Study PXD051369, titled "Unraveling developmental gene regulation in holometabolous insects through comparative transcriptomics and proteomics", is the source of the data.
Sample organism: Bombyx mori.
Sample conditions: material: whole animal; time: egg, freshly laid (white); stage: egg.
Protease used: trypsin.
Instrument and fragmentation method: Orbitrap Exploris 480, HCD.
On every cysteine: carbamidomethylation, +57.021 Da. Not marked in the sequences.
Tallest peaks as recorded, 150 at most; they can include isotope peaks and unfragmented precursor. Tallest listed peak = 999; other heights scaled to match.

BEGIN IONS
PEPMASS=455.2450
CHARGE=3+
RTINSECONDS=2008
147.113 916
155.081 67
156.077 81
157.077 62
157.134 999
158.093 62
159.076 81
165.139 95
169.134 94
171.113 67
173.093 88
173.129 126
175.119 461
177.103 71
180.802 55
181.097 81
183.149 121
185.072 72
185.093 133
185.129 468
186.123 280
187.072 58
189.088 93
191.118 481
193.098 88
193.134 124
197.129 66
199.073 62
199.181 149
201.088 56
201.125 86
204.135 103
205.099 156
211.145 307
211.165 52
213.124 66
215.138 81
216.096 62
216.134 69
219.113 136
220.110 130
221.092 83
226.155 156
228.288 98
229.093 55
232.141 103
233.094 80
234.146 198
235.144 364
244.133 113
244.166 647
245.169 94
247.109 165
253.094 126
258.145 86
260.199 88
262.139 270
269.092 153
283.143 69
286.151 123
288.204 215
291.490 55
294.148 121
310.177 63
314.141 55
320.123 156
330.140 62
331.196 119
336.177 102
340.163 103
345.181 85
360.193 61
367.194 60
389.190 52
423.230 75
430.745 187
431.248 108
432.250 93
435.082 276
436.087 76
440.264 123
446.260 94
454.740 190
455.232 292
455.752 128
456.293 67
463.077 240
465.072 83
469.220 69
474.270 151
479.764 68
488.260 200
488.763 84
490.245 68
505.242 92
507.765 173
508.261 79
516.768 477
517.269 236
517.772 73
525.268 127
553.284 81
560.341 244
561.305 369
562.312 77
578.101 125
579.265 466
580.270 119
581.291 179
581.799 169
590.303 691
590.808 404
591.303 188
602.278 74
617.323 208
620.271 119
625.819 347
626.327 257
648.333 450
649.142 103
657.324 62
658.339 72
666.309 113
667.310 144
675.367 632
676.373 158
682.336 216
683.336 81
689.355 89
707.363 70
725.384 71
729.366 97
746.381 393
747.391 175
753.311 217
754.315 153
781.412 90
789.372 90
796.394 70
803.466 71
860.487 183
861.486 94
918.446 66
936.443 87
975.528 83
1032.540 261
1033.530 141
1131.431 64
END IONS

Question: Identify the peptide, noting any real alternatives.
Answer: LAFGDGKDKTSPK
Conf.: 99%

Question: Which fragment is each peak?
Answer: y1 = 147.11, y2 = 244.17, y3 = 331.20, y5 = 560.34, y6 = 675.37, y7 = 803.47, y8 = 860.49, y8²⁺ = 430.75, y9 = 975.53, y9²⁺ = 488.26, y10 = 1032.54, y10²⁺ = 516.77, y11²⁺ = 590.30, y12²⁺ = 625.82, b2 = 185.13, b7 = 689.36, b7²⁺ = 345.18, b10 = 1033.53, y2-H2O = 226.16, y6-NH3 = 658.34, y10-H2O²⁺ = 507.77, y11-H2O²⁺ = 581.29, b7-H2O²⁺ = 336.18, a2 = 157.13, internal FGD = 320.12, y2+i = 245.17, y8²⁺+i = 431.25, y9²⁺+i = 488.76, y10²⁺+i = 517.27, y10²⁺+2i = 517.77, y11²⁺+i = 590.81, y6+i = 676.37, y8+i = 861.49